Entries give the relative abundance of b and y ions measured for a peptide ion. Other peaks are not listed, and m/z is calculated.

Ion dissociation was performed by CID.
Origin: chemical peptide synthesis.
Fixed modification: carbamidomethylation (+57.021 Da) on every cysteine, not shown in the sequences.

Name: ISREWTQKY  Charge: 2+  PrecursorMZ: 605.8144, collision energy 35
• mz 182.081 intens 8 <y1>
• mz 201.123 intens 3 <b2>
• mz 243.637 intens 2 <b4++>
• mz 310.176 intens 22 <y2>
• mz 357.224 intens 3 <b3>
• mz 387.201 intens 8 <b6++>
• mz 438.235 intens 5 <y3>
• mz 451.230 intens 7 <b7++>
• mz 486.267 intens 22 <b4>
• mz 539.282 intens 10 <y4>
• mz 549.272 intens 15 <y8++>
• mz 672.346 intens 23 <b5>
• mz 725.362 intens 8 <y5>
• mz 773.394 intens 24 <b6>
• mz 901.453 intens 100 <b7>
• mz 1010.505 intens 3 <y7>
• mz 1029.548 intens 7 <b8>
• mz 1097.537 intens 2 <y8>

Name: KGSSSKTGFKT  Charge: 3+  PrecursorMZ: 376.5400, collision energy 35
• mz 120.066 intens 23 <y1>
• mz 137.081 intens 1 <b3++>
• mz 186.124 intens 3 <b2>
• mz 198.118 intens 2 <y3++>
• mz 224.114 intens 1 <b5++>
• mz 248.160 intens 7 <y2>
• mz 273.156 intens 2 <b3>
• mz 277.153 intens 40 <y5++>
• mz 288.161 intens 5 <b6++>
• mz 338.685 intens 14 <b7++>
• mz 341.200 intens 9 <y6++>
• mz 360.188 intens 23 <b4>
• mz 367.196 intens 37 <b8++>
• mz 384.716 intens 2 <y7++>
• mz 395.229 intens 11 <y3>
• mz 428.232 intens 5 <y8++>
• mz 440.730 intens 16 <b9++>
• mz 447.220 intens 11 <b5>
• mz 452.250 intens 37 <y4>
• mz 471.748 intens 11 <y9++>
• mz 500.259 intens 88 <y10++>
• mz 504.777 intens 100 <b10++>
• mz 553.298 intens 36 <y5>
• mz 575.315 intens 39 <b6>
• mz 681.393 intens 1 <y6>
• mz 733.384 intens 1 <b8>
• mz 768.425 intens 1 <y7>
• mz 855.457 intens 1 <y8>
• mz 880.452 intens 9 <b9>

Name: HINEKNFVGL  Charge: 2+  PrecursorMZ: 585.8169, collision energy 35
• mz 189.123 intens 4 <y2>
• mz 251.150 intens 47 <b2>
• mz 288.192 intens 5 <y3>
• mz 311.669 intens 1 <b5++>
• mz 339.203 intens 1 <y6++>
• mz 365.193 intens 5 <b3>
• mz 368.690 intens 4 <b6++>
• mz 435.260 intens 5 <y4>
• mz 442.225 intens 13 <b7++>
• mz 460.745 intens 3 <y8++>
• mz 491.759 intens 85 <b8++>
• mz 494.236 intens 23 <b4>
• mz 517.287 intens 2 <y9++>
• mz 520.270 intens 17 <b9++>
• mz 549.303 intens 4 <y5>
• mz 622.331 intens 18 <b5>
• mz 677.398 intens 9 <y6>
• mz 736.374 intens 8 <b6>
• mz 806.441 intens 9 <y7>
• mz 883.442 intens 16 <b7>
• mz 920.484 intens 100 <y8>
• mz 982.510 intens 8 <b8>
• mz 1033.568 intens 17 <y9>
• mz 1039.532 intens 1 <b9>

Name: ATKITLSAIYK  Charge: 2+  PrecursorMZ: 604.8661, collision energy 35
• mz 173.092 intens 1 <b2>
• mz 301.187 intens 11 <b3>
• mz 310.176 intens 8 <y2>
• mz 358.221 intens 1 <b7++>
• mz 393.740 intens 1 <b8++>
• mz 398.234 intens 1 <y7++>
• mz 414.271 intens 36 <b4>
• mz 423.260 intens 3 <y3>
• mz 450.282 intens 1 <b9++>
• mz 494.297 intens 5 <y4>
• mz 515.319 intens 7 <b5>
• mz 518.824 intens 56 <y9++>
• mz 569.348 intens 10 <y10++>
• mz 581.329 intens 18 <y5>
• mz 628.403 intens 6 <b6>
• mz 694.413 intens 18 <y6>
• mz 715.435 intens 3 <b7>
• mz 786.472 intens 3 <b8>
• mz 795.461 intens 100 <y7>
• mz 899.556 intens 8 <b9>
• mz 908.545 intens 72 <y8>
• mz 1036.640 intens 6 <y9>
• mz 1062.619 intens 7 <b10>